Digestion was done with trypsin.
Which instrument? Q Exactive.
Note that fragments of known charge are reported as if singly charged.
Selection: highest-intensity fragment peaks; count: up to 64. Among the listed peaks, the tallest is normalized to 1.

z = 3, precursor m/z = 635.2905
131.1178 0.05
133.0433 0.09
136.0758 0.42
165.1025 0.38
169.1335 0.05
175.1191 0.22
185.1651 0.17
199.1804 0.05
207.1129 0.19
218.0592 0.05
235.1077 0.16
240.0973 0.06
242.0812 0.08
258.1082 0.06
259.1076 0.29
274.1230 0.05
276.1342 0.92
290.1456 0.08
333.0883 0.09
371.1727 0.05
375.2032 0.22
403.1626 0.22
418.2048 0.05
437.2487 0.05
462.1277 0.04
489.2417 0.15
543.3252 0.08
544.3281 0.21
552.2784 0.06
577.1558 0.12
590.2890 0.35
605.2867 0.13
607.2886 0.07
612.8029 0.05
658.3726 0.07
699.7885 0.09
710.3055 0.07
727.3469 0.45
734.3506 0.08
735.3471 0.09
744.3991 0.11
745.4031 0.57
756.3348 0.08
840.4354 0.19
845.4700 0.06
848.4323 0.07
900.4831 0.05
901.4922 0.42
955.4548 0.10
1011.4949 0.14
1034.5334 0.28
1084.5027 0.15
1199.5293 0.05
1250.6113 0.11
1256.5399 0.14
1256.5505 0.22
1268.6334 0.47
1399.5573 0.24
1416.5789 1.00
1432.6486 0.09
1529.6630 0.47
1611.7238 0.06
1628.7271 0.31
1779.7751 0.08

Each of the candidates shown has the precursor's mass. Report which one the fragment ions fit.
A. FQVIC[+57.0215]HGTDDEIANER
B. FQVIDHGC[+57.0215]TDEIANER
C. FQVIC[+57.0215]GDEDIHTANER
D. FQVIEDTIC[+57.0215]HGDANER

C fits best.

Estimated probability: 99%
Fragment assignments:
133.0433 imm C(cam)
175.1191 y(1)
218.0592 internal-C[+57.0215]G
259.1076 b(2)-NH3
274.1230 internal-IC[+57.0215]
276.1342 b(2)
333.0883 internal-C[+57.0215]GD
375.2032 b(3)
418.2048 y(3)
462.1277 internal-C[+57.0215]GDE
489.2417 y(4)
590.2890 y(5)
699.7885 y(12)-H2O++
727.3469 y(6)
756.3348 y(13)-H2O++
840.4354 y(7)
955.4548 y(8)
1084.5027 y(9)
1199.5293 y(10)
1256.5505 y(11)
1399.5573 y(12)-NH3
1416.5789 y(12)
1529.6630 y(13)
1628.7271 y(14)